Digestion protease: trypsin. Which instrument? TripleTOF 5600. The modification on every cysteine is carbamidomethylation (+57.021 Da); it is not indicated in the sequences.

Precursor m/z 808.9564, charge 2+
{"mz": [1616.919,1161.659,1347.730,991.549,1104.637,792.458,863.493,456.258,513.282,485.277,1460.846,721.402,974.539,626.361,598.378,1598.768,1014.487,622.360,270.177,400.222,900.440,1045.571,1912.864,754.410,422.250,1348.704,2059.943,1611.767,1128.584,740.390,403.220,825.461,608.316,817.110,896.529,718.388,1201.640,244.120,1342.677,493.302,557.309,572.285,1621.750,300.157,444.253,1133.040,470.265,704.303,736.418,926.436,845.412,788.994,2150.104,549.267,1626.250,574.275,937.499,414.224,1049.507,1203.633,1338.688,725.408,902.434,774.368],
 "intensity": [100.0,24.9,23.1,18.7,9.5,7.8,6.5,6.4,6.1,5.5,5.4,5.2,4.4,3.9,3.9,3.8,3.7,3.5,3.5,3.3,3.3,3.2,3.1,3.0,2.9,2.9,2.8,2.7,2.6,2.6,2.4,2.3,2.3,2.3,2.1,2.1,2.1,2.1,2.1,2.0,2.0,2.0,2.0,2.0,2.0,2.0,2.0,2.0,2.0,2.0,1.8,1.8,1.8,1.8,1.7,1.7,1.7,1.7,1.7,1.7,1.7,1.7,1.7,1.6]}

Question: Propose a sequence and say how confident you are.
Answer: GVIWGIQAAVEAFKK, very high

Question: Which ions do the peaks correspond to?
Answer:
* 270.177 = b3
* 300.157 = int AVE
* 456.258 = b4
* 485.277 = a5
* 493.302 = y4
* 513.282 = b5
* 622.360 = y5
* 626.361 = b6
* 721.402 = y6
* 736.418 = b7-H2O
* 754.410 = b7
* 792.458 = y7
* 825.461 = b8
* 863.493 = y8
* 974.539 = y9-NH3
* 991.549 = y9
* 1104.637 = y10
* 1161.659 = y11
* 1342.677 = b13
* 1347.730 = y12
* 1460.846 = y13
* 1616.919 = precursor

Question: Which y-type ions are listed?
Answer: y4, y5, y6, y7, y8, y9, y10, y11, y12 and y13.

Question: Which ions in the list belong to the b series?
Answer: b3, b4, b5, b6, b7, b8 and b13.

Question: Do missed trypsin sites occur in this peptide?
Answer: 1, namely after K14.